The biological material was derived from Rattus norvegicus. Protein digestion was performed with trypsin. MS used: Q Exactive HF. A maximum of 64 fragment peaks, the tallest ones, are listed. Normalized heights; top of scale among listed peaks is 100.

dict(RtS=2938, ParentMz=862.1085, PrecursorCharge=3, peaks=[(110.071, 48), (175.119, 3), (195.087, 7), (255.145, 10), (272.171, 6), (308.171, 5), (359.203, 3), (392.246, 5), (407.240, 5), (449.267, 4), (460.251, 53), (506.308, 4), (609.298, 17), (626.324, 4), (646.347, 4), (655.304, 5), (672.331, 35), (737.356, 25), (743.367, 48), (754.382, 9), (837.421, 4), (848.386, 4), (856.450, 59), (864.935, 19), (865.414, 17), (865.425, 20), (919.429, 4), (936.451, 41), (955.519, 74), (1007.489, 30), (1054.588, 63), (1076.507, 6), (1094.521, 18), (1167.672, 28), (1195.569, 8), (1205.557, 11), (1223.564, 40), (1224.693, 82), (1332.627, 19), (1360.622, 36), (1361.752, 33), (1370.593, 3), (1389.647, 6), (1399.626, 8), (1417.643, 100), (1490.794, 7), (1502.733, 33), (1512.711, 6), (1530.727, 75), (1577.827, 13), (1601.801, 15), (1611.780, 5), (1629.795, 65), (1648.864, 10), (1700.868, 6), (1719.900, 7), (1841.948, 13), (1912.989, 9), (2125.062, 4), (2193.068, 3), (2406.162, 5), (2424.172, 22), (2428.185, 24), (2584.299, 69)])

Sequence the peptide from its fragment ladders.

Precursor m/z 862.1085, charge 3+, neutral mass 2583.304 Da.

y ladder, read from the C-terminal end, beginning with water plus a proton (19.018):
y1 175.119: +156.101 = R
y2 272.171: +97.052 = P
y3 359.203: +87.032 = S
y4 460.251: +101.048 = T
y6 672.331: +212.080 = perhaps D + P (order unknown)
y7 743.367: +71.036 = A
y8 856.450: +113.083 = L/I
y9 955.519: +99.069 = V
y10 1054.588: +99.069 = V
y11 1167.672: +113.084 = L/I
y12 1224.693: +57.021 = G
y13 1361.752: +137.059 = H
y14 1490.794: +129.042 = E
y15 1577.827: +87.033 = S
y16 1648.864: +71.037 = A
y17 1719.900: +71.036 = A
y(n) 2193.068: +473.168 = a gap (residues unknown)
Step from the last y ion to MH+: 391.24 = S with the terminal +304.21

b series | from N-terminus | start H+ (1.007):
b1 392.246: +391.239 = S with the terminal +304.21
b2 449.267: +57.021 = G
b3 609.298: +160.031 = C(+57.02)
b4 737.356: +128.058 = Q
b5 865.414: +128.058 = Q
b6 936.451: +71.037 = A
b7 1007.489: +71.038 = A
b8 1094.521: +87.032 = S
b9 1223.564: +129.043 = E
b10 1360.622: +137.058 = H
b11 1417.643: +57.021 = G
b12 1530.727: +113.084 = L/I
b13 1629.795: +99.068 = V
b15 1841.948: +212.153 = perhaps L/I + V (order unknown)
b16 1912.989: +71.041 = A
b18 2125.062: +212.073 = perhaps D + P (order unknown)

Combined: [+304.2071]-SGC[+57.0215]QQAASEHGLVVLA[gap 212.073]TSPR. These steps give only the mass of each gap. Each L may be isoleucine.

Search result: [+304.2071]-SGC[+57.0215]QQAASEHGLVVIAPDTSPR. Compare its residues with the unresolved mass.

- PD: calculated 212.080, observed 212.073
Whole peptide: calculated 2583.304 Da, measured 2583.304.

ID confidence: 0.99
Fragment ions: {"Imm-H": 110.071, "y1": 175.119, "internal-HG": 195.087, "y2-NH3": 255.145, "y2": 272.171, "internal-HGL": 308.171, "y3": 359.203, "b1": 392.246, "internal-HGLV": 407.240, "b2": 449.267, "y4": 460.251, "b3": 609.298, "y6-NH3": 655.304, "y6": 672.331, "b4": 737.356, "y7": 743.367, "a5": 837.421, "b5-NH3": 848.386, "y8": 856.450, "b14²⁺": 864.935, "b5": 865.414, "b6-NH3": 919.429, "b6": 936.451, "y9": 955.519, "b7": 1007.489, "y10": 1054.588, "b8-H2O": 1076.507, "b8": 1094.521, "y11": 1167.672, "a9": 1195.569, "b9-H2O": 1205.557, "b9": 1223.564, "y12": 1224.693, "a10": 1332.627, "b10": 1360.622, "y13": 1361.752, "a11": 1389.647, "b11-H2O": 1399.626, "b11": 1417.643, "y14": 1490.794, "a12": 1502.733, "b12-H2O": 1512.711, "b12": 1530.727, "y15": 1577.827, "a13": 1601.801, "b13-H2O": 1611.780, "b13": 1629.795, "y16": 1648.864, "y17": 1719.900, "b15": 1841.948, "b16": 1912.989, "b18": 2125.062, "y21": 2193.068, "precursor": 2584.299}